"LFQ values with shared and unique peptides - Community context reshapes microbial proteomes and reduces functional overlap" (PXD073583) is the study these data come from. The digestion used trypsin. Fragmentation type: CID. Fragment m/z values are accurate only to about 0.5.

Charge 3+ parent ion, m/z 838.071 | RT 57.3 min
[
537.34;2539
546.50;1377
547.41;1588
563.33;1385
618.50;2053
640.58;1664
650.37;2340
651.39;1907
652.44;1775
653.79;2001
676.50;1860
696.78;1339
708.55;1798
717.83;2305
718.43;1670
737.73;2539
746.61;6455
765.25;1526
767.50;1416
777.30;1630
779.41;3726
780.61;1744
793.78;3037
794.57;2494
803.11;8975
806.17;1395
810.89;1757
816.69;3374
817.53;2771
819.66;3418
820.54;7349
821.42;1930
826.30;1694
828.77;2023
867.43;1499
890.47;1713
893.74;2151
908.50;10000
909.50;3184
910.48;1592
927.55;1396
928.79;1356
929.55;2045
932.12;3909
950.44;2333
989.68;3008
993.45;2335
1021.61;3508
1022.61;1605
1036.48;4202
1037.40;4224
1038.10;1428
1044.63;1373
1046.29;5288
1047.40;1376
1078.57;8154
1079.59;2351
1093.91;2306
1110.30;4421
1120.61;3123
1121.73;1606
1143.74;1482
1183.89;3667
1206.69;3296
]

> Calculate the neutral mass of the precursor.
Applying (m/z − 1.00728) × 3 yields 2511.191 Da.

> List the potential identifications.
SQAELHNQLVDAQGIEEDIQM(ox)K 0.99

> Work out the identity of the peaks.
mz,ion
650.37,y5
779.41,y6
1078.57,y9
1206.69,y10
1120.61,b10
618.50,b11^2
932.12,b17^2
989.68,b18^2
1046.29,b19^2
1110.30,b20^2
1183.89,b21^2
746.61,y13^2 or b14^2
803.11,y14^2 or b15^2
890.47,b8-18 or y7-18
908.50,y7 or b8
1021.61,y8 or b9
1079.59,y9 iso1
1121.73,b10 iso1